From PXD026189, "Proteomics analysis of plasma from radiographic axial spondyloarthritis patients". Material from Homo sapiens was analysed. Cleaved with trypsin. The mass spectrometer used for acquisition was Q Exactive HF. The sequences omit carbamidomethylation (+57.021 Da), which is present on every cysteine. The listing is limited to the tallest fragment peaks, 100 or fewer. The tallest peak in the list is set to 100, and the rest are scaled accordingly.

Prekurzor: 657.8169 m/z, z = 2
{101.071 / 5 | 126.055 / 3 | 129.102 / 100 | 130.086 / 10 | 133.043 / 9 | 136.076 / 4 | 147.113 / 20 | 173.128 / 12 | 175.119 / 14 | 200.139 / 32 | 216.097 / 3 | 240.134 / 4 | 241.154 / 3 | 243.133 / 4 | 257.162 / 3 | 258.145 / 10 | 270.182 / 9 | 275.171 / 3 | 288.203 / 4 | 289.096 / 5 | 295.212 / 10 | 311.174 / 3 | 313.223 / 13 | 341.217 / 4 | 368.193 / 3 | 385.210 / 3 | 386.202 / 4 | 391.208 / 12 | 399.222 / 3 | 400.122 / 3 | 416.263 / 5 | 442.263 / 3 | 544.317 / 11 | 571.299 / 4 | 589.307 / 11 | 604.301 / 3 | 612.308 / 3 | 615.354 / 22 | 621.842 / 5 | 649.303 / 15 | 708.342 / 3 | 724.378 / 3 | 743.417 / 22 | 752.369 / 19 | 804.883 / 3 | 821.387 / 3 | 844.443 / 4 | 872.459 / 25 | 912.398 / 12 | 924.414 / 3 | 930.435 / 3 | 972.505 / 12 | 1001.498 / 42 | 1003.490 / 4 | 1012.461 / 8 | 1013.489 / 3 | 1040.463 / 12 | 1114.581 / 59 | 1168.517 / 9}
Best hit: RSFPTYCQQK
Match confidence: 99%
Modifications: only the fixed ones | Precursor mass error: +0.4 ppm | Share of listed intensity explained: 43% | Cleavages seen: 6 of 9 | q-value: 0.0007 | Source protein: Complement factor I (CFI, P05156) | Location: 80-89 | Neutral mass: 1313.619 Da | Residues whose order the peaks leave open: R1-F3, P4-T5
Ions assigned:
imm. Q 101.071
y1-H2O 129.102
y1-NH3 130.086
imm. C(cam) 133.043
imm. Y 136.076
y1 147.113
y2-H2O 257.162
y2-NH3 258.145
y2 275.171
y3-NH3 386.202
b3 391.208
b5-H2O 571.299
b5 589.307
prec-NH3²⁺ 649.303
a6 724.378
b6 752.369
b7 912.398
y7 924.414
a8 1012.461
b8 1040.463
b9 1168.517